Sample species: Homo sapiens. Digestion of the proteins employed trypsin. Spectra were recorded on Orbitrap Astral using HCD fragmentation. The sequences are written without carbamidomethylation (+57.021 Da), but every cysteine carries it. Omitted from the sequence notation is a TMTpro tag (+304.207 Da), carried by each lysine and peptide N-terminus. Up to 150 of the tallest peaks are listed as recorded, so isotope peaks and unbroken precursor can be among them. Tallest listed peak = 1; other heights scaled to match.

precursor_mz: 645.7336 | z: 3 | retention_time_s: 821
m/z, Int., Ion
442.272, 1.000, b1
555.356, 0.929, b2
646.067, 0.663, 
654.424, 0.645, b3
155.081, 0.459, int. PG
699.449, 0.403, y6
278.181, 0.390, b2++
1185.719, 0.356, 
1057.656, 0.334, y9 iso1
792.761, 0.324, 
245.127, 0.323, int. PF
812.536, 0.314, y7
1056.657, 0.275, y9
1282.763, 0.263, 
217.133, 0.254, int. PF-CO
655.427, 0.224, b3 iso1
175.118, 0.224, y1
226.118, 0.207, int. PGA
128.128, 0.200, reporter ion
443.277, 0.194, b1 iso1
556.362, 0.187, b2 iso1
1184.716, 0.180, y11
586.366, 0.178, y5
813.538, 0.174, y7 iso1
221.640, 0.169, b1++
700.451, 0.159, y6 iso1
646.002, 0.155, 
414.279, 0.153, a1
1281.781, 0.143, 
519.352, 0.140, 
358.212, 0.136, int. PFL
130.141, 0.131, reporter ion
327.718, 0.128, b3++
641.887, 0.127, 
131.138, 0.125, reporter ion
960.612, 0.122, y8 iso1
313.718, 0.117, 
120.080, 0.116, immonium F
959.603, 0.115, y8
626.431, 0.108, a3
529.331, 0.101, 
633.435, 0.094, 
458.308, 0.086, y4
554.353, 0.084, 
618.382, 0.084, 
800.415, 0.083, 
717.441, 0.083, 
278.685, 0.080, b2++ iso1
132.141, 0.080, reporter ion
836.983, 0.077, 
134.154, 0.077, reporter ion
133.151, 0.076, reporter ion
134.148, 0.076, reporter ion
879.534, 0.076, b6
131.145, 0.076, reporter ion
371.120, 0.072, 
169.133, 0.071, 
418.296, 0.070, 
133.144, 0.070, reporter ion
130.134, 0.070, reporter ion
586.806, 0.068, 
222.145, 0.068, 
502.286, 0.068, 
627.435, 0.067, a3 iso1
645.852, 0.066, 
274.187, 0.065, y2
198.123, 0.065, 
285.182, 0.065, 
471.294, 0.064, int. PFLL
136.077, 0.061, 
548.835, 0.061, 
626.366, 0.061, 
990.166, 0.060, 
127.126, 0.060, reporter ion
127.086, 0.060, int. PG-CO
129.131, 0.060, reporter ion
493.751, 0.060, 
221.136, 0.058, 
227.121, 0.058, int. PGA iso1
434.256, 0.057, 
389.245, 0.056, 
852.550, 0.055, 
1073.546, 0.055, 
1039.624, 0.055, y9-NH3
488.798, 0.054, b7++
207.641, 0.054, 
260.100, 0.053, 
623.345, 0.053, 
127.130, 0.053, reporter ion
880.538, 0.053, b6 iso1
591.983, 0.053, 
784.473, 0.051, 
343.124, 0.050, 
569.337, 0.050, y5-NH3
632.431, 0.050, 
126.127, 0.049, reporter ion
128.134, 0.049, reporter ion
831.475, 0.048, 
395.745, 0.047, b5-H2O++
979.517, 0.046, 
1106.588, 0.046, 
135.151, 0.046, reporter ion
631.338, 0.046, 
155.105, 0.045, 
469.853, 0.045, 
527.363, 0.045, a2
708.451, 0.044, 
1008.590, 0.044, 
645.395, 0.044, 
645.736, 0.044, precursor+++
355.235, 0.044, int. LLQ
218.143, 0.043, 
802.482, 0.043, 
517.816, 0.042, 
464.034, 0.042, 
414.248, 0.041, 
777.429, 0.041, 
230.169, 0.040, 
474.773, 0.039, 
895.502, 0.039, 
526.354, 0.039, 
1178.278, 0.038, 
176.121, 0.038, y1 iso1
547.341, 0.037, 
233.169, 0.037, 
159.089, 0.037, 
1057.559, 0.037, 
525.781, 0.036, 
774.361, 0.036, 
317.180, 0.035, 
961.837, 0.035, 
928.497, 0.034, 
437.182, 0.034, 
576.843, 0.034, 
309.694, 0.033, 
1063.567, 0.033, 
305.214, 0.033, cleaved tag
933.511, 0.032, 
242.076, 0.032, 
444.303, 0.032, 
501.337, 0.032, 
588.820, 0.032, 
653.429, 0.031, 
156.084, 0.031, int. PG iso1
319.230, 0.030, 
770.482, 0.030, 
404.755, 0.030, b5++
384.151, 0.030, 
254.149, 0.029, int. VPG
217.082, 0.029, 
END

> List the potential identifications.
HLVPGAPFLLQALVR (0.99)

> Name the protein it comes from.
Complement C4-A (C4A, P0C0L4), residues 377 to 391; the same sequence is also encoded elsewhere (other genes: 1).

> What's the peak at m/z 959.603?
For m/z 959.603, the assignment is y8: the last 8 residues (FLLQALVR), charge 1+.

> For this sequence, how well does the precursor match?
By calculation the m/z is 645.7336, which means an error of 0.0 ppm.